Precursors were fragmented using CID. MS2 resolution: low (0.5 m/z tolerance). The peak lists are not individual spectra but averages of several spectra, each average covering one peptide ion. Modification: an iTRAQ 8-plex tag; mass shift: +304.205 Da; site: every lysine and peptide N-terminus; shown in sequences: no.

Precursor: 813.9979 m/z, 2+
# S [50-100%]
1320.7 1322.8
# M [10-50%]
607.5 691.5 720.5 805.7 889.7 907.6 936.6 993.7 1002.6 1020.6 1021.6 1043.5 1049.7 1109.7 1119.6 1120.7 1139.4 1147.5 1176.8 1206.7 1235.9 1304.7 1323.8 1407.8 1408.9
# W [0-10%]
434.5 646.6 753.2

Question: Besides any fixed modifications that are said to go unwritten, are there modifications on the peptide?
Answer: No, nothing to report.

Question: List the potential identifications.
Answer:
1) SSVLESIVGK	very high

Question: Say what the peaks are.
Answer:
1020.6 → b7
1119.6 → b8
1049.7 → y7
1002.6 → b7-18
607.5 → y3
691.5 → b4
889.7 → b6-18
1021.6 → b7 13C
1120.7 → b8 13C
936.6 → y6
1235.9 → y9
1176.8 → b9
907.6 → b6
720.5 → y4
434.5 → y1-17

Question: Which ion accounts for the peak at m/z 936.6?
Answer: m/z 936.6: y6, the last 6 residues (ESIVGK), charge 1+.

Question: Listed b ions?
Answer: b4, b6, b7, b8 and b9.